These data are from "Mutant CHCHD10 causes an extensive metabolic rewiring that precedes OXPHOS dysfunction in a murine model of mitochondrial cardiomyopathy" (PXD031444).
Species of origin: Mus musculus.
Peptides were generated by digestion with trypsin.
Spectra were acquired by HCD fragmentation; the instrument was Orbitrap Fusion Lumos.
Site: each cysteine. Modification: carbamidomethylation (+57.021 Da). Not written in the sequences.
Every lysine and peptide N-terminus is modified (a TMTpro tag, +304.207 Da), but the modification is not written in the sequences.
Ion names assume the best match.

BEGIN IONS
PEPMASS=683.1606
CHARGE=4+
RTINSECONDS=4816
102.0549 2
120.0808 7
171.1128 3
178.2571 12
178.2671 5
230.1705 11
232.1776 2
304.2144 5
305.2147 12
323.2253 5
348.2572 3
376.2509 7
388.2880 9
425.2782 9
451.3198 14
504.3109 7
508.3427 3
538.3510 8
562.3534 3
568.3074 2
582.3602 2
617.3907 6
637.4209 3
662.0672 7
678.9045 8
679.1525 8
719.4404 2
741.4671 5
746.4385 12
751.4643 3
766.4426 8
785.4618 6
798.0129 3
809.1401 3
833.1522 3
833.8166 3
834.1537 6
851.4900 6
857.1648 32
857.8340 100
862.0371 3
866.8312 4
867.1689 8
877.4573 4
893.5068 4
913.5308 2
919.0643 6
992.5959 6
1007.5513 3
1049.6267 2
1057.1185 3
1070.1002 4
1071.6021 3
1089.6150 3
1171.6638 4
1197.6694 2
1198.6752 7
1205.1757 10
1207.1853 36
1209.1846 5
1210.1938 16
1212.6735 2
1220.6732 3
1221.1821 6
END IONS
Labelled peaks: y1+ (451.3198); y2++ (304.2144); y4++ (425.2782); y6+ (1049.6267); y7++ (741.4671); y8++ (798.0129); y9++ (862.0371); y10++ (919.0643); y11++ (992.5959); y11+++ (662.0672); y12++ (1057.1185); y14+++ (785.4618); b1+ (376.2509); b2+ (504.3109); b3+ (617.3907); b4+ (746.4385); b5+ (893.5068); b6+ (1007.5513); y3-NH3+ (719.4404); a1+ (348.2572); prec-NH3++++ (678.9045); imm E (102.0549); imm F (120.0808); cleaved tag (305.2147); prec-NH3++++ M+1 (679.1525)
Proposed sequence: AQLEFNQIKAEIERK [99%]
Mods: only the fixed ones
Calculated monoisotopic mass: 2728.6057 Da
Error: +2.8 ppm
Share of listed intensity explained: 30%
Backbone bonds with an ion: 12 of 14
Neutral mass: 2728.613 Da
Stretches of unproven order: A10-E11, I12-E13